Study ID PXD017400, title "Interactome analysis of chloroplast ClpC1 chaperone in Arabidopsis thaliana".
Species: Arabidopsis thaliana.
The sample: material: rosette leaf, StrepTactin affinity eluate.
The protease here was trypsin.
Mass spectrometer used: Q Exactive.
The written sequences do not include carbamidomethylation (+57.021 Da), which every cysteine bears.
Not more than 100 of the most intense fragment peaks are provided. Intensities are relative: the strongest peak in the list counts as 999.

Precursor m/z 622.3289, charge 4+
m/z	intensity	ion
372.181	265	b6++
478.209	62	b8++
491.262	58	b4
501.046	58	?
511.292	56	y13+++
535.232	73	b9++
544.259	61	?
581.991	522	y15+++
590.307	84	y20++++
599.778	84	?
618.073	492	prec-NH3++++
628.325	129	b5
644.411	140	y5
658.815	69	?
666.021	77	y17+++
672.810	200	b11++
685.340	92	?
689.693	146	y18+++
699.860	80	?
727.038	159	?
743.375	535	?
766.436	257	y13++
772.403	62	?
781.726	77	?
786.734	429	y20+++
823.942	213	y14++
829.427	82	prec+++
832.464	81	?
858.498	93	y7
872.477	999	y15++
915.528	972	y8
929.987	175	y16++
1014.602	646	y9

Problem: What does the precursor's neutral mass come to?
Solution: The neutral mass is 2485.286 Da, from (m/z − 1.00728) × 4.

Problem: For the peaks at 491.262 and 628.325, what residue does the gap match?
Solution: The observed gap, 137.063, agrees with the residue mass of histidine (H), 137.059.

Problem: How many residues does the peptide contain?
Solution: Length: 21 residues.

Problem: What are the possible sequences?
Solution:
- KYQAHDPDNQFKVGDVVRLEK, confident, 99%